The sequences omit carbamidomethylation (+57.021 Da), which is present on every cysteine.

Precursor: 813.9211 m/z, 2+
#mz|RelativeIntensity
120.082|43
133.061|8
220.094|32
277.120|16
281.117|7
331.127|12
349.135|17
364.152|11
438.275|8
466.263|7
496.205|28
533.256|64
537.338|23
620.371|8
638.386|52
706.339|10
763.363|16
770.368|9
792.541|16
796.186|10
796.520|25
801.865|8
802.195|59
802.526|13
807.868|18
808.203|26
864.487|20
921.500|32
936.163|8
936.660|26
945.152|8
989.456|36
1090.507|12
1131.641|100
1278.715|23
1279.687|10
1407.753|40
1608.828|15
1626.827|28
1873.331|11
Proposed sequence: VPVLQTPEGPIFESN
Confidence: secure, 99%
Could also be: none found
Modifications: none
Chemical formula: C74H115N17O24
Calculated monoisotopic mass: 1625.8301 Da
Precursor mass error: -1.5 ppm
Intensity explained: 60%
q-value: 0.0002
Observed mass: 1625.828 Da
Peptide ends: one end was not made by the enzyme
Fragment matches:
Imm-F 120.082
y1 133.061
y2 220.094
int(FE) 277.120
y3-H2O 331.127
y3 349.135
int(FES) 364.152
int(PVLQ) 438.275
y4 496.205
b5 537.338
b6-H2O 620.371
b6 638.386
y6 706.339
y7 763.363
b8 864.487
b9 921.500
y9 989.456
y10 1090.507
b11 1131.641
b12 1278.715
b13 1407.753

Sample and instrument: Conditions of this sample: organism: Physcomitrella patens. Proteolysis was carried out with trypsin. Acquired on TripleTOF 5600.